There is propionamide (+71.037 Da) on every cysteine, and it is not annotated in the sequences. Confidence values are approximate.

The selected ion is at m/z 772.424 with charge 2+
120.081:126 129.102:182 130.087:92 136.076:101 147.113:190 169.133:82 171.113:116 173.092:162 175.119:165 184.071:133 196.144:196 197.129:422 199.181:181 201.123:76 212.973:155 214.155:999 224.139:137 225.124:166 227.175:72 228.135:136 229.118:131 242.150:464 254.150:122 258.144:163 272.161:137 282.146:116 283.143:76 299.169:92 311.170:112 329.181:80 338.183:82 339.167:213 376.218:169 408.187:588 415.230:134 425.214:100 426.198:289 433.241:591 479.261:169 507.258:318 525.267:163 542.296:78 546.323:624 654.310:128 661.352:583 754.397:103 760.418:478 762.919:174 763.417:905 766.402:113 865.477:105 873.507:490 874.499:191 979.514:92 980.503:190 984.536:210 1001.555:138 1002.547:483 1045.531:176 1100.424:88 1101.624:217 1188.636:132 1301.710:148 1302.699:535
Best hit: QLGGSVQ(deam)LVDIGTQK (98%)
Modifications: deamidation on Q7 | Elemental formula: C66H114N18O24 | Bonds covered: 12 of 14 | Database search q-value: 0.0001 | Species: Bos taurus | Observed mass: 1542.833 Da | Residues the ladder does not order: Q1-L2, T13-Q14
Annotated peaks:
120.081 126 ?
129.102 182 y1-H2O
130.087 92 y1-NH3
136.076 101 ?
147.113 190 y1
169.133 82 ?
171.113 116 int. LG
173.092 162 ?
175.119 165 ?
184.071 133 ?
196.144 196 ?
197.129 422 ?
199.181 181 ?
201.123 76 int. VQ(deam)-CO
212.973 155 ?
214.155 999 a2
224.139 137 b2-H2O
225.124 166 b2-NH3
227.175 72 ?
228.135 136 int. LGG
229.118 131 int. VQ(deam)
242.150 464 b2
254.150 122 int. IGT-H2O
258.144 163 y2-NH3
272.161 137 int. IGT
282.146 116 b3-NH3
283.143 76 ?
299.169 92 b3
311.170 112 ?
329.181 80 ?
338.183 82 b4-H2O
339.167 213 b4-NH3
376.218 169 y3
408.187 588 ?
415.230 134 y4-H2O
425.214 100 b5-H2O
426.198 289 b5-NH3
433.241 591 y4
479.261 169 ?
507.258 318 ?
525.267 163 b6-NH3
542.296 78 b6
546.323 624 y5
654.310 128 b7-NH3
661.352 583 y6
754.397 103 ?
760.418 478 y7
762.919 174 ?
763.417 905 parent-H2O++
766.402 113 b8-H2O
865.477 105 b9-H2O
873.507 490 y8
874.499 191 ?
979.514 92 ?
980.503 190 b10-H2O
984.536 210 y9-H2O
1001.555 138 ?
1002.547 483 y9
1045.531 176 ?
1100.424 88 ?
1101.624 217 y10
1188.636 132 y11
1301.710 148 ?
1302.699 535 y13

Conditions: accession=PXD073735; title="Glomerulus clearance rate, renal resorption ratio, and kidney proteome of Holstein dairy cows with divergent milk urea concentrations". organism=Bos taurus. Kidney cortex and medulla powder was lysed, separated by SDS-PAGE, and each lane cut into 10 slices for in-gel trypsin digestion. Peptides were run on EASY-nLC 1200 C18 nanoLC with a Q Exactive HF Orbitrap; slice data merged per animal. Sample details: strain: German Holstein; material: kidney cortex and medulla; medium: total mixed ration, 15% crude protein. Peptides were generated by digestion with trypsin. For these measurements the instrument was Q Exactive HF.